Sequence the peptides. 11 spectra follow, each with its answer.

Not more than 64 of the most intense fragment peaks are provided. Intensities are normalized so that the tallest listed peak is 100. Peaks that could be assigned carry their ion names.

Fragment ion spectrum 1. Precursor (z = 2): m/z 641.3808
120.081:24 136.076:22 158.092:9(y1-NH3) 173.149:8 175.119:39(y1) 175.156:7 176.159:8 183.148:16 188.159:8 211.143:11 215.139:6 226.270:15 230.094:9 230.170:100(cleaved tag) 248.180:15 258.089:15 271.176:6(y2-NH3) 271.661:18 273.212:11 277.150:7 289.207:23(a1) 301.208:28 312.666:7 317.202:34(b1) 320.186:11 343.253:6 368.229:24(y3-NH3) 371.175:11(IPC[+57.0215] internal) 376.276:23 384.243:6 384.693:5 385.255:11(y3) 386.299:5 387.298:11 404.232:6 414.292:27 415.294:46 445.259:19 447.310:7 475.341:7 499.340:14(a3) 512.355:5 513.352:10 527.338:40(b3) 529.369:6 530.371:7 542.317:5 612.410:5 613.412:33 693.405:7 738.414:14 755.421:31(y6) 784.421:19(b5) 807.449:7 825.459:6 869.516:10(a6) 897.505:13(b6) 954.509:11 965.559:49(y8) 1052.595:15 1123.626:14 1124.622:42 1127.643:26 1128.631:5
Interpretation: [+229.1629]-SPIPC[+57.0215]LPLR
Certainty: 99%
Mods: a TMT 6/10/11-plex tag on the N-terminus and carbamidomethylation on C5; Theoretical neutral mass: 1280.7478 Da; Error: -0.6 ppm; Cleavages seen: 5 of 8; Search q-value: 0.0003; Taxon: Homo sapiens

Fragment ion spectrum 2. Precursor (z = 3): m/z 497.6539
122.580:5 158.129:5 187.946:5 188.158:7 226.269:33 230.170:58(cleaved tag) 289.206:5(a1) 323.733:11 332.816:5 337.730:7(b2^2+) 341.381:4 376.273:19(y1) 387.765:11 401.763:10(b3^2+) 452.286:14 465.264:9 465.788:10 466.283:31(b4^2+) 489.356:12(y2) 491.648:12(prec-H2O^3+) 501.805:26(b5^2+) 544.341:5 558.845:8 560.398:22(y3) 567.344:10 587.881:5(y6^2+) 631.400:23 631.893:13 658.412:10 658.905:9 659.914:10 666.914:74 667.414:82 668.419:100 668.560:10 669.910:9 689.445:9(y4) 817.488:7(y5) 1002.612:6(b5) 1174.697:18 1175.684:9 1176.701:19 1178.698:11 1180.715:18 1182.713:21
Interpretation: [+229.1629]-SK[+229.1629]QEALK[+229.1629]
Certainty: 99%
Mods: a TMT 6/10/11-plex tag on the N-terminus, a TMT 6/10/11-plex tag on K2 and a TMT 6/10/11-plex tag on K7; Theoretical neutral mass: 1489.9437 Da; Error: -2.5 ppm; Cleavages seen: 6 of 6; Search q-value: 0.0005

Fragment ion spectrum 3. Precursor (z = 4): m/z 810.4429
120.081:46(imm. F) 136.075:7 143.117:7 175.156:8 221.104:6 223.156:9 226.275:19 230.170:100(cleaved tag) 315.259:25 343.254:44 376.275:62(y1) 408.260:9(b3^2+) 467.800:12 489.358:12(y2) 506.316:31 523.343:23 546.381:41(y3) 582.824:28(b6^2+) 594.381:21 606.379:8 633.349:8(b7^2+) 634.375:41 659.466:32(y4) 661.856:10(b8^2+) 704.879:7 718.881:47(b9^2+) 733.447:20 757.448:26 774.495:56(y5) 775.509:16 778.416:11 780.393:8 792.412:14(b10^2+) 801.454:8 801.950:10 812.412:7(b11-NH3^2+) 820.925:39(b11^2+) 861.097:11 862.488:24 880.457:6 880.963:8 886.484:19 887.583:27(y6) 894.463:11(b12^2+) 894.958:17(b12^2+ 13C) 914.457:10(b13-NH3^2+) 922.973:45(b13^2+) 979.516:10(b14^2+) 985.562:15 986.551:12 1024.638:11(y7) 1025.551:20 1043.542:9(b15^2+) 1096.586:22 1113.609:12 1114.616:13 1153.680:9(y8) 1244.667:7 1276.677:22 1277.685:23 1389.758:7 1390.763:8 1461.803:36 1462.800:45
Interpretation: [+229.1629]-K[+229.1629]NNFSDTGNFGFGIQEHIDLGIK[+229.1629]
Certainty: 99%
Mods: a TMT 6/10/11-plex tag on the N-terminus, a TMT 6/10/11-plex tag on K1 and a TMT 6/10/11-plex tag on K23; Theoretical neutral mass: 3237.7391 Da; Error: +1.0 ppm; Cleavages seen: 18 of 22; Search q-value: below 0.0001; Taxon: Homo sapiens

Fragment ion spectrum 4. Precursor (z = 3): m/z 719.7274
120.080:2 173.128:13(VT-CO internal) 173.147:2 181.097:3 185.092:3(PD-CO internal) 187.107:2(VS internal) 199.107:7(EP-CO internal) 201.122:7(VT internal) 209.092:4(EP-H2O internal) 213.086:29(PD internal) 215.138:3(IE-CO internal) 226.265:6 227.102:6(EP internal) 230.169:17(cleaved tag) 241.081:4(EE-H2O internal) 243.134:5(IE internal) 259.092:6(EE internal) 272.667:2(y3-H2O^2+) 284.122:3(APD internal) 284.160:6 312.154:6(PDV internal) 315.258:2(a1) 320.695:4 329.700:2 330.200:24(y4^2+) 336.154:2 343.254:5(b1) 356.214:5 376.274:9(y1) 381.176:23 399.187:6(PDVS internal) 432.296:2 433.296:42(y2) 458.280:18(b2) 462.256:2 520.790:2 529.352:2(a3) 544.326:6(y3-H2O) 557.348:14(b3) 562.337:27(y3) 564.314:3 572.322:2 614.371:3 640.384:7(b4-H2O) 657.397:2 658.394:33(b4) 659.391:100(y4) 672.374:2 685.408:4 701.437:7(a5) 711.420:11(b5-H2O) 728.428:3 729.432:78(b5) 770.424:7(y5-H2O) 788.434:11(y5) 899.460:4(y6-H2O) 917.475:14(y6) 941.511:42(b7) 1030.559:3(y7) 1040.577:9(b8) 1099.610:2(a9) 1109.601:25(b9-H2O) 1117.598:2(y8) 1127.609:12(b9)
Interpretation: [+229.1629]-IDVTAPDVSIEEPEGK[+229.1629]
Certainty: 99%
Mods: a TMT 6/10/11-plex tag on the N-terminus and a TMT 6/10/11-plex tag on K16; Theoretical neutral mass: 2156.1618 Da; Error: -0.7 ppm; Cleavages seen: 14 of 15; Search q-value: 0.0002; Taxon: Homo sapiens

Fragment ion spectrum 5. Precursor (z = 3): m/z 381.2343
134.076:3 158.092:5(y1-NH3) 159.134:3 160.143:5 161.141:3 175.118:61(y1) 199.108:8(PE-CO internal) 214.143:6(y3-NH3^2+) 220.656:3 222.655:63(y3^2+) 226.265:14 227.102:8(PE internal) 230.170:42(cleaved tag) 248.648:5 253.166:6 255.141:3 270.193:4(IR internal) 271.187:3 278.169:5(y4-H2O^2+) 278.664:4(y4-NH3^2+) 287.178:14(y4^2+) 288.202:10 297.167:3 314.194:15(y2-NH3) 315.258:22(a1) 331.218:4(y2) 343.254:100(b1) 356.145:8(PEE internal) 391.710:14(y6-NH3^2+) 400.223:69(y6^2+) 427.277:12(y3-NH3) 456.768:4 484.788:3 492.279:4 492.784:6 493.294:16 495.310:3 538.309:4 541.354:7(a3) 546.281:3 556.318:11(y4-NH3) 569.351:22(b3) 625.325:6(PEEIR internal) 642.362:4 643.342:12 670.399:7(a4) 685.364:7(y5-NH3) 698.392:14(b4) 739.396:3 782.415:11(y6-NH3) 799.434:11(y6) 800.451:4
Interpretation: [+229.1629]-LPEEIRR
Certainty: 95%
Mods: a TMT 6/10/11-plex tag on the N-terminus; Theoretical neutral mass: 1140.6818 Da; Error: -0.6 ppm; Cleavages seen: 5 of 6; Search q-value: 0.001

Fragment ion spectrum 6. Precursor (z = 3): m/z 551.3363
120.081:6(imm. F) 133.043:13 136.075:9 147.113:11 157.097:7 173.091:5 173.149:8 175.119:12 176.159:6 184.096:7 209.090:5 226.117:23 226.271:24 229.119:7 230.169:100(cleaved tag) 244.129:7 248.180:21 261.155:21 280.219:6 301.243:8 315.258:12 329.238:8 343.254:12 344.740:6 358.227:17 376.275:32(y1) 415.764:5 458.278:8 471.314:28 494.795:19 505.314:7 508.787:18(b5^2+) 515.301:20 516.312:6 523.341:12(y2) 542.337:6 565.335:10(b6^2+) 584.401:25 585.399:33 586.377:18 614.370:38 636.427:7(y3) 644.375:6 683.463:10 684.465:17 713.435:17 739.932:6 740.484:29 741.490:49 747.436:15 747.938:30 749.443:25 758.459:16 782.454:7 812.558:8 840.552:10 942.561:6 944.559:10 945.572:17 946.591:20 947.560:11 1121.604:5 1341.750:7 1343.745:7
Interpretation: [+229.1629]-K[+229.1629]EGNELFK[+229.1629]
Certainty: 90%
Mods: a TMT 6/10/11-plex tag on the N-terminus, a TMT 6/10/11-plex tag on K1 and a TMT 6/10/11-plex tag on K8; Theoretical neutral mass: 1650.9913 Da; Error: -2.6 ppm; Cleavages seen: 3 of 7; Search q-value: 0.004; Taxon: Homo sapiens

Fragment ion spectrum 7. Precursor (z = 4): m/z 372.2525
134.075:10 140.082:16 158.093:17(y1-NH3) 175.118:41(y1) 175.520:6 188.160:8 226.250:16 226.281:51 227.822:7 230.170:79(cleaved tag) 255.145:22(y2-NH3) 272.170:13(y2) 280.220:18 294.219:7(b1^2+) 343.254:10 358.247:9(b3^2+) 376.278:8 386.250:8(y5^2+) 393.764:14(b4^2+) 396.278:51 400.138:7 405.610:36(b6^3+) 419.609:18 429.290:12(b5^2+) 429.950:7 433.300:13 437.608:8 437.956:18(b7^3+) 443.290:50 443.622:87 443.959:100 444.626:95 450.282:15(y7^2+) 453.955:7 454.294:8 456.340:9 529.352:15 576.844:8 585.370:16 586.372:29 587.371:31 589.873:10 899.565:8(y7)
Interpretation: [+229.1629]-K[+229.1629]AGAAK[+229.1629]PR
Certainty: 95%
Mods: a TMT 6/10/11-plex tag on the N-terminus, a TMT 6/10/11-plex tag on K1 and a TMT 6/10/11-plex tag on K6; Theoretical neutral mass: 1484.9760 Da; Error: +3.3 ppm; Cleavages seen: 6 of 7; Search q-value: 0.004; Taxon: Homo sapiens

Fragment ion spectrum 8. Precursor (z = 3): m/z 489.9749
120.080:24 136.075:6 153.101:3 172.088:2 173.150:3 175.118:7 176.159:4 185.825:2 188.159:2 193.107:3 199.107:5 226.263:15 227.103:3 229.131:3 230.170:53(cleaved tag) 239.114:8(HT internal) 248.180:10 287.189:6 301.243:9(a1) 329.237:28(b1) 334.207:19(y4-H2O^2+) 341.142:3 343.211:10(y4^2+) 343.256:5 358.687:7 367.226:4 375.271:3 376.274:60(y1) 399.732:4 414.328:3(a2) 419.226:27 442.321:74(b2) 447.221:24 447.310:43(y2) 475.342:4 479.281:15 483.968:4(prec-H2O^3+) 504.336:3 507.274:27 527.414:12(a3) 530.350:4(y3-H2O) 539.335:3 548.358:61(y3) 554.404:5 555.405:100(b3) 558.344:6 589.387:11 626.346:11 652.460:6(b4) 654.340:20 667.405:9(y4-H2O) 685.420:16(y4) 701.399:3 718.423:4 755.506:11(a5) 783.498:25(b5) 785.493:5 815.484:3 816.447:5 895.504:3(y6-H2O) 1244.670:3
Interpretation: [+229.1629]-VLIPMHTAK[+229.1629]
Certainty: 99%
Mods: a TMT 6/10/11-plex tag on the N-terminus and a TMT 6/10/11-plex tag on K9; Theoretical neutral mass: 1466.9049 Da; Error: -1.4 ppm; Cleavages seen: 8 of 8; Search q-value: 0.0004; Taxon: Homo sapiens

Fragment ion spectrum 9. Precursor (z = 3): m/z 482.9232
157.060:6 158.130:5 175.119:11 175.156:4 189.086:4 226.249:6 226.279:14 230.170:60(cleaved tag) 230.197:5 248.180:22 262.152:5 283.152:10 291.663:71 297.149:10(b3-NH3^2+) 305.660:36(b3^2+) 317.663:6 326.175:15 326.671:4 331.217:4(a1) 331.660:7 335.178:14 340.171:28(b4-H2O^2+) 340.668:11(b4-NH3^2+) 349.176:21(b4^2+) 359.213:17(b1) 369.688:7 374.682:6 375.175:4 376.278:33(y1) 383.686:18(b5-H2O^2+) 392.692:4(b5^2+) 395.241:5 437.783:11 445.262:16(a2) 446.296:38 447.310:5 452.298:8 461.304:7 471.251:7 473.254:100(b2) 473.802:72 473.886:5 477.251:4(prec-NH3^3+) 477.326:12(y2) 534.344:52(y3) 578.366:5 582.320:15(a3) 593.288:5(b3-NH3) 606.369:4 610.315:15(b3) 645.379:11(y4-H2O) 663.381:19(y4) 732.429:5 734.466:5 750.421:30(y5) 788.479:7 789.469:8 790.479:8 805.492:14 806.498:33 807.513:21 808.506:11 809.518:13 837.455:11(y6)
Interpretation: [+229.1629]-ENHSSEGTK[+229.1629]
Certainty: 99%
Mods: a TMT 6/10/11-plex tag on the N-terminus and a TMT 6/10/11-plex tag on K9; Theoretical neutral mass: 1445.7516 Da; Error: -2.7 ppm; Cleavages seen: 8 of 8; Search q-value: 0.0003; Taxon: Homo sapiens

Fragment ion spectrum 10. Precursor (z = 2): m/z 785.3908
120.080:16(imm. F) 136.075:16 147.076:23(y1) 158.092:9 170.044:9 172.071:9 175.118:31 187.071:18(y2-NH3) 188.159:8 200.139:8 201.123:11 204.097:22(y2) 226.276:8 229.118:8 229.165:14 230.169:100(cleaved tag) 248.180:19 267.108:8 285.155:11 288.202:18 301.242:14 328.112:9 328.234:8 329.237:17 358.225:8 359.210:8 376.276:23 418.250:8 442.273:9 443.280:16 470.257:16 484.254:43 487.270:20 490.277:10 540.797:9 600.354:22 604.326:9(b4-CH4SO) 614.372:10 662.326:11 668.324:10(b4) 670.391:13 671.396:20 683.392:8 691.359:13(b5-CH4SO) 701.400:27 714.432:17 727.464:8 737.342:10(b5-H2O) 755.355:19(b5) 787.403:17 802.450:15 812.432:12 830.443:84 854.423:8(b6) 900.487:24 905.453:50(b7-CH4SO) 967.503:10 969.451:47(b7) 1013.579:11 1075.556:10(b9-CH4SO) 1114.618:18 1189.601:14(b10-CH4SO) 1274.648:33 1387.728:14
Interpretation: [+229.1629]-M[+15.9949]FGSSVDLGNLGQ
Certainty: 99%
Mods: a TMT 6/10/11-plex tag on the N-terminus and oxidation on M1; Theoretical neutral mass: 1568.7707 Da; Error: -2.4 ppm; Cleavages seen: 6 of 12; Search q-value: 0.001; Taxon: Homo sapiens

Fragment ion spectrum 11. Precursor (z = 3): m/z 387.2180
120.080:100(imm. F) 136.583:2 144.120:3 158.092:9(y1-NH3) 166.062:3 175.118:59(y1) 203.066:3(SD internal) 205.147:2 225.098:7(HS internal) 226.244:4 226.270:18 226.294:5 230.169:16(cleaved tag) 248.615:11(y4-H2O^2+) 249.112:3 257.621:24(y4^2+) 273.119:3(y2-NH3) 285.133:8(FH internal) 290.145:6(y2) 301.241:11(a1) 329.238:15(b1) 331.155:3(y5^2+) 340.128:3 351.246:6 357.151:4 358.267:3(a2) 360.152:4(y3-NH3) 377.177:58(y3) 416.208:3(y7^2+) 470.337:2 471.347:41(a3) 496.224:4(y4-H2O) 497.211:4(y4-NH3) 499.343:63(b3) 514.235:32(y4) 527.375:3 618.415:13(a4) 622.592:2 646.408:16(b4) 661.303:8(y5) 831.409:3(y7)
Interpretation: [+229.1629]-VGLFHSDR
Certainty: 99%
Mods: a TMT 6/10/11-plex tag on the N-terminus; Theoretical neutral mass: 1158.6348 Da; Error: -2.3 ppm; Cleavages seen: 6 of 7; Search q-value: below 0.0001; Taxon: Homo sapiens

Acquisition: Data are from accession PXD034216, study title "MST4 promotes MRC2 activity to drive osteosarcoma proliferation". The sample originates from Homo sapiens. Experimental condition: strain: SaOS-2; material: osteosarcoma cells; tmt mix: MST4 overexpression and empty vector control, three replicates each. Proteins were proteolysed with trypsin. Spectra from Orbitrap Fusion, fragmentation method HCD.